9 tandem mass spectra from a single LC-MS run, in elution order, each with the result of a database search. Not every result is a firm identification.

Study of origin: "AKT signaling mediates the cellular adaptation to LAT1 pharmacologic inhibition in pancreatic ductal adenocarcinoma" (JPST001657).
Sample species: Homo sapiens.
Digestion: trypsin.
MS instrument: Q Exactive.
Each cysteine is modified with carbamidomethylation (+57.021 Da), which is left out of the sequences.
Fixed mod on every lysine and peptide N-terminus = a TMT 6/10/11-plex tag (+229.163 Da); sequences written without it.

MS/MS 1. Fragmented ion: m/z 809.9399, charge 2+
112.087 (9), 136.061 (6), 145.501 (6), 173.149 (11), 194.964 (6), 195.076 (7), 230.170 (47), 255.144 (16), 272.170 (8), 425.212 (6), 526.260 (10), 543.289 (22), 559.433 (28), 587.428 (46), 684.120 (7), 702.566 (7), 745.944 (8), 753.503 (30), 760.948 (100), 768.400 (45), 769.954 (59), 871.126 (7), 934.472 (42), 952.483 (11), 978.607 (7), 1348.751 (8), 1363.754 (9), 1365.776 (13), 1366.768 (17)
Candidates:
1. KPS[Phospho]PQPSSPR, probability 90%
Modified residues: phosphorylation on S3; Theoretical neutral mass: 1617.8646 Da; Error: +0.4 ppm; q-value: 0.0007
Fragment ions: imm R-NH3 at 112.087; cleaved tag at 230.170; y2-NH3 at 255.144; y2 at 272.170; y5-NH3 at 526.260; y5 at 543.289; a1 at 559.433; b1 at 587.428; b3-H3PO4 at 753.503; p-H3PO4++ at 760.948; y7 at 768.400; y9-H3PO4 at 934.472; b5-H3PO4 at 978.607

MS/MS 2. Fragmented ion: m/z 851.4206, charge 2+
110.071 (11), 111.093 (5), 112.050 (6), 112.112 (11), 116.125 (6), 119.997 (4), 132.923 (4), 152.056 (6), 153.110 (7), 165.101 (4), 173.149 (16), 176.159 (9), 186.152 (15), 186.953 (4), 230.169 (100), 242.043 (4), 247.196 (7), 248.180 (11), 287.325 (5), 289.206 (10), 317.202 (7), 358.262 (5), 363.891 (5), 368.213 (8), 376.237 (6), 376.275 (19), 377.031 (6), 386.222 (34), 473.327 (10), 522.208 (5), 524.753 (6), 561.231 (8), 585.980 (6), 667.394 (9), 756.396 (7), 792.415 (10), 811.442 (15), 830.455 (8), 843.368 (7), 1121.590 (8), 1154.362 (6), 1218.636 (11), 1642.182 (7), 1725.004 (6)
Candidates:
1. SS[Phospho]PPGHYYQK, probability 98%
Modified residues: phosphorylation on S2; Theoretical neutral mass: 1700.8329 Da; Error: -3.7 ppm; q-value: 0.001
Fragment ions: imm H at 110.071; cleaved tag at 230.169; a1 at 289.206; b1 at 317.202; y1-H2O at 358.262; y1 at 376.275; b2-H3PO4 at 386.222; y3 at 667.394; y4 at 830.455; y7 at 1121.590; y8 at 1218.636

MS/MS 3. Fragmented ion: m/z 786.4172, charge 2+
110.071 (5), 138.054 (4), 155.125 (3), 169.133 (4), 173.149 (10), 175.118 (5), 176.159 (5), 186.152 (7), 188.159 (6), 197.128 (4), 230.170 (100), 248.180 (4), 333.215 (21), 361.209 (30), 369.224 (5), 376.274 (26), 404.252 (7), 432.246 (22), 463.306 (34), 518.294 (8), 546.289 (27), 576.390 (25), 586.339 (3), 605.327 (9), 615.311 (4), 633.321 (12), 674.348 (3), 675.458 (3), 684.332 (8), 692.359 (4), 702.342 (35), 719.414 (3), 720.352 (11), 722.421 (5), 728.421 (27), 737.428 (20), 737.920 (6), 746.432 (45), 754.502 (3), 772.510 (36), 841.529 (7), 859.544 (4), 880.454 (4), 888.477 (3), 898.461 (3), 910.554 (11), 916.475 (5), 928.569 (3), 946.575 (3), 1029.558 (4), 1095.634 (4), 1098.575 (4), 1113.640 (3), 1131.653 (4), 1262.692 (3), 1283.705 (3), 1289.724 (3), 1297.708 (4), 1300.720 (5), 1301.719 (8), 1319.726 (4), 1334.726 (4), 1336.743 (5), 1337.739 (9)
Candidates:
1. MANSS[Phospho]PVLSK, probability 98%
Modified residues: phosphorylation on S5; Theoretical neutral mass: 1570.8196 Da; Error: +0.2 ppm
Fragment ions: int. PV-CO at 169.133; int. PV at 197.128; cleaved tag at 230.170; a1 at 333.215; b1 at 361.209; y1 at 376.274; a2 at 404.252; b2 at 432.246; y2 at 463.306; a3 at 518.294; b3 at 546.289; y3 at 576.390; a4 at 605.327; b4-H2O at 615.311; b4 at 633.321; y4 at 675.458; b5-H3PO4 at 702.342; p-H3PO4++ at 737.428; y5-H2O at 754.502; y5 at 772.510; y6-H3PO4 at 841.529; b7-H3PO4 at 898.461; y7-H3PO4 at 928.569; b9-H3PO4 at 1098.575; y9-H3PO4 at 1113.640

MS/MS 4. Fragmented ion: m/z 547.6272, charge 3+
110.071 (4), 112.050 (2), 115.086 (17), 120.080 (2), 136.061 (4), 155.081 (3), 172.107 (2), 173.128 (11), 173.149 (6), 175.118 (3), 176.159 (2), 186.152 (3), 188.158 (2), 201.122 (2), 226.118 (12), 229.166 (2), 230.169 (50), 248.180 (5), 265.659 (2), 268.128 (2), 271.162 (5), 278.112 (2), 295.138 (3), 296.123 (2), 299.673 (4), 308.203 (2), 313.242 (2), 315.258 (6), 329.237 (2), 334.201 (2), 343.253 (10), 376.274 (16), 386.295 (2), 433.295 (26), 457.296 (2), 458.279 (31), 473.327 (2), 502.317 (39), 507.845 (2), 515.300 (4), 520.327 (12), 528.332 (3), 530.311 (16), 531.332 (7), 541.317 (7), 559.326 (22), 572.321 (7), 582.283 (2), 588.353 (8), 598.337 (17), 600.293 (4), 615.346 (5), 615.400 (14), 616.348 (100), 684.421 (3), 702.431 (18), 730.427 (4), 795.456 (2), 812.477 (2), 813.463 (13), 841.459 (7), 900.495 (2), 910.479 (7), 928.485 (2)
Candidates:
1. LDTGPQSLS[Phospho]GK, probability 99%
Modified residues: phosphorylation on S9; Theoretical neutral mass: 1639.8588 Da; Error: +0.6 ppm; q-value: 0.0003
Fragment ions: int. GP at 155.081; int. SL-CO at 173.128; int. SL at 201.122; int. PQ at 226.118; cleaved tag at 230.169; y4-H3PO4++ at 308.203; a1 at 315.258; b1 at 343.253; y1 at 376.274; y2 at 433.295; b2 at 458.279; y3-H3PO4 at 502.317; a3 at 531.332; b3-H2O at 541.317; b3 at 559.326; y3-H2O at 582.283; a4 at 588.353; b4-H2O at 598.337; y3 at 600.293; y4-H3PO4 at 615.400; b4 at 616.348; y5-H3PO4 at 702.431; a6 at 813.463; b6 at 841.459; a7 at 900.495; b7-H2O at 910.479; b7 at 928.485

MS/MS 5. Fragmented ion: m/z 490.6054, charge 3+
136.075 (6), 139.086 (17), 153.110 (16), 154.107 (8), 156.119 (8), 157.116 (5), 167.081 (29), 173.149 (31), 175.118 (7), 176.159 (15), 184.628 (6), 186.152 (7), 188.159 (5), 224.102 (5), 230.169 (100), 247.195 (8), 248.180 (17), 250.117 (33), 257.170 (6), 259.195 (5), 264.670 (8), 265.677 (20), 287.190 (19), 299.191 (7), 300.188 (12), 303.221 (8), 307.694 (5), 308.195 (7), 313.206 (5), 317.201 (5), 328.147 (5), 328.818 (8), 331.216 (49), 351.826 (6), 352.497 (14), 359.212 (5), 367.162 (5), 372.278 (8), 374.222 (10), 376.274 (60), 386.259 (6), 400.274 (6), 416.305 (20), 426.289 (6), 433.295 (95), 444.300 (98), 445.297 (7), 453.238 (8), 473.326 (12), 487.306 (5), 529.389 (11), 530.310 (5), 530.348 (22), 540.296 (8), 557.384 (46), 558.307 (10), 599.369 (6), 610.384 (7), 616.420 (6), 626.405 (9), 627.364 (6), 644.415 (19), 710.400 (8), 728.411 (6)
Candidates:
1. TLLSES[Phospho]PGK, probability 99%
Modified residues: phosphorylation on S6; Theoretical neutral mass: 1468.7944 Da; Error: -0.0 ppm; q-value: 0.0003
Fragment ions: cleaved tag at 230.169; y3++ at 265.677; y4-H3PO4++ at 300.188; a1 at 303.221; b1 at 331.216; y1 at 376.274; a2 at 416.305; b2-H2O at 426.289; y2 at 433.295; b2 at 444.300; a3 at 529.389; y3 at 530.348; b3 at 557.384; y4-H3PO4 at 599.369; a4 at 616.420; b4-H2O at 626.405; b4 at 644.415; y5-H3PO4 at 728.411

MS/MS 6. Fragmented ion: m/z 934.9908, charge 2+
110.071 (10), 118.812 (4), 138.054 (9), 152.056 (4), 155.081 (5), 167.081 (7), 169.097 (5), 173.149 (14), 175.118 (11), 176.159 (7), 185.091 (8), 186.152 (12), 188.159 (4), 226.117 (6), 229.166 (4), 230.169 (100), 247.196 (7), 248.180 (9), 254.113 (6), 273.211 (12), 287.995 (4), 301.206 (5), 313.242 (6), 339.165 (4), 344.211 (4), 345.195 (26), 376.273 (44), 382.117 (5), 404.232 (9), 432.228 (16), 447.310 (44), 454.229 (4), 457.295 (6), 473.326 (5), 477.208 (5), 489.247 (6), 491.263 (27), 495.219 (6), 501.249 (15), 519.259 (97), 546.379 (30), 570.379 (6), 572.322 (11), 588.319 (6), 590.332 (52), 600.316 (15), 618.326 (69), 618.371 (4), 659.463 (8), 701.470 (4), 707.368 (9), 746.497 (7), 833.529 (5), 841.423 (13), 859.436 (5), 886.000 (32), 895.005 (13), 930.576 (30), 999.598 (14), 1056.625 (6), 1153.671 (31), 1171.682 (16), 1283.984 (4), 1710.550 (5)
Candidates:
1. DSSVPGS[Phospho]PSSIVAK, probability 98%
Modified residues: phosphorylation on S7; Theoretical neutral mass: 1867.9698 Da; Error: -1.5 ppm; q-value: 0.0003
Fragment ions: int. PG at 155.081; int. PS-H2O at 167.081; int. PS at 185.091; cleaved tag at 230.169; b1 at 345.195; y1 at 376.273; a2 at 404.232; b2 at 432.228; y2 at 447.310; a3 at 491.263; b3-H2O at 501.249; b3 at 519.259; y3 at 546.379; a4 at 590.332; b4-H2O at 600.316; b4 at 618.326; y4 at 659.463; y5 at 746.497; y6 at 833.529; b7-H3PO4 at 841.423; p-H3PO4++ at 886.000; y7 at 930.576; y8-H3PO4 at 999.598; y9-H3PO4 at 1056.625; y10-H3PO4 at 1153.671

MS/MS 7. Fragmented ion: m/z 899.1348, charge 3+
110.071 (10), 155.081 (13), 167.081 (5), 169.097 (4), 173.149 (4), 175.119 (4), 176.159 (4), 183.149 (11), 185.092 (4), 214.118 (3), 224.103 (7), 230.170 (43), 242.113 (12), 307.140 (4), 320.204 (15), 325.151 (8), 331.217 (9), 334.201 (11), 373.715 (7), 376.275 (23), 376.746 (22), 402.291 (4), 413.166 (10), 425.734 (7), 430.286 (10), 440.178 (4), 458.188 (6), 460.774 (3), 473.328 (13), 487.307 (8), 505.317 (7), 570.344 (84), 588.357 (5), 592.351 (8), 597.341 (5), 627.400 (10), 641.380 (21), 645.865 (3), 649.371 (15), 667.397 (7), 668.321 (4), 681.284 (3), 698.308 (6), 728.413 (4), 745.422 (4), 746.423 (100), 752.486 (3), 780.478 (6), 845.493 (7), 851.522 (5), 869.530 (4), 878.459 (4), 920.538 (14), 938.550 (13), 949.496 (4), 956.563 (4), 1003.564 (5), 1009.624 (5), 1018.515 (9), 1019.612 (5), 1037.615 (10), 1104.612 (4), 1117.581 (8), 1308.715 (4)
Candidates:
1. TVGT[Phospho]PIASVPGSTNTGTVPGSEK, probability 99%
Modified residues: phosphorylation on T4; Theoretical neutral mass: 2694.3883 Da; Error: -2.1 ppm
Fragment ions: int. PG at 155.081; int. PGS-H2O at 224.103; cleaved tag at 230.170; int. PGS at 242.113; b1 at 331.217; y5++ at 373.715; y1 at 376.275; a2 at 402.291; b2 at 430.286; b3 at 487.307; y2 at 505.317; b4-H3PO4 at 570.344; y3 at 592.351; y4 at 649.371; b5-H3PO4 at 667.397; b4 at 668.321; y5-H2O at 728.413; y5 at 746.423; b6-H3PO4 at 780.478; y6 at 845.493; b7-H3PO4 at 851.522; b6 at 878.459; b8-H3PO4 at 938.550; b7 at 949.496; y8 at 1003.564; b8-H2O at 1018.515; b9-H3PO4 at 1037.615; y9 at 1104.612; b9-H2O at 1117.581

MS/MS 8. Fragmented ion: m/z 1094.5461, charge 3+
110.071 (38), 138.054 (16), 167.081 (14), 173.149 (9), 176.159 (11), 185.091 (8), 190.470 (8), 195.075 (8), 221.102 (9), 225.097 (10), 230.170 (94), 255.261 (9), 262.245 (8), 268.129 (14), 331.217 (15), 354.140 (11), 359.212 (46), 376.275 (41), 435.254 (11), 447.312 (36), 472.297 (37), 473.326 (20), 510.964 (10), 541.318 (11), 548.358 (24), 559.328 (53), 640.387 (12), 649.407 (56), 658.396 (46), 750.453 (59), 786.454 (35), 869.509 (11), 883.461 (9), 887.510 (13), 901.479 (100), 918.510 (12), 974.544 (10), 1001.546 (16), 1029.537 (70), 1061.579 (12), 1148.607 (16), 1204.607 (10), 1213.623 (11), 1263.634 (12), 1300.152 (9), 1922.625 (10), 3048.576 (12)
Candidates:
1. ELSVQDQPSLS[Phospho]PTSLQNSSSHTTTAK, probability 65%
2. ELSVQDQPSLSPTS[Phospho]LQNSSSHTTTAK, probability 20%
3. ELSVQDQPSLSPT[Phospho]SLQNSSSHTTTAK, probability 15%
Localization is not certain.
Fragment ions, taking the likeliest candidate: imm H at 110.071; int. PS-H2O at 167.081; int. PS at 185.091; int. SH at 225.097; cleaved tag at 230.170; a1 at 331.217; b1 at 359.212; y1 at 376.275; y6-H2O++ at 435.254; y2 at 447.312; b2 at 472.297; b3-H2O at 541.318; y3 at 548.358; b3 at 559.328; b4-H2O at 640.387; y4 at 649.407; b4 at 658.396; y5 at 750.453; b5 at 786.454; y6-H2O at 869.509; y6 at 887.510; b6 at 901.479; y7 at 974.544; a7 at 1001.546; b7 at 1029.537; y8 at 1061.579; y9 at 1148.607; b9 at 1213.623; y22-H3PO4++ at 1263.634

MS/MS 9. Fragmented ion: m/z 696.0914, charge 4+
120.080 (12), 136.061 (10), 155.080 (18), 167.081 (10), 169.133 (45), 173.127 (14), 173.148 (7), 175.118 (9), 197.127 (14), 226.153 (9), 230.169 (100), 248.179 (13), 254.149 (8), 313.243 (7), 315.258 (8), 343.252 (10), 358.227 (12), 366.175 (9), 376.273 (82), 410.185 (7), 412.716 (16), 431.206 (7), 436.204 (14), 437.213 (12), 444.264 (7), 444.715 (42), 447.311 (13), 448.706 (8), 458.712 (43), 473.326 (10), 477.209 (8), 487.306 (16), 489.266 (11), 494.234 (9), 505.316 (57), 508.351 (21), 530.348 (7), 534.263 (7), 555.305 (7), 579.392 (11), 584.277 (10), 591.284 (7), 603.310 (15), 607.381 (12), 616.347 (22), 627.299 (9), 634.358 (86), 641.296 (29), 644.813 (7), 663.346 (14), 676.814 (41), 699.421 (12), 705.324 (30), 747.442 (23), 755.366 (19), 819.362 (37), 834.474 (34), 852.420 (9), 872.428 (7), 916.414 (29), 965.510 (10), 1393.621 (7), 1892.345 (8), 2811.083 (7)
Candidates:
1. QMNM[Oxidation]S[Phospho]PPPGNAGPVIMSIEEK, probability 99%
Modified residues: oxidation on M4 and phosphorylation on S5; Theoretical neutral mass: 2780.3354 Da; Error: +0.4 ppm; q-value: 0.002
Fragment ions: cleaved tag at 230.169; int. GPV at 254.149; b1 at 358.227; int. PPGN at 366.175; y1 at 376.273; int. PPGNA at 437.213; y2-H2O at 487.306; b2 at 489.266; int. PPGNAG at 494.234; y2 at 505.316; int. PPPGNA at 534.263; b3 at 603.310; y3-H2O at 616.347; y3 at 634.358; y4 at 747.442; b5-H3PO4 at 819.362; y5 at 834.474; b6-H3PO4 at 916.414; y6 at 965.510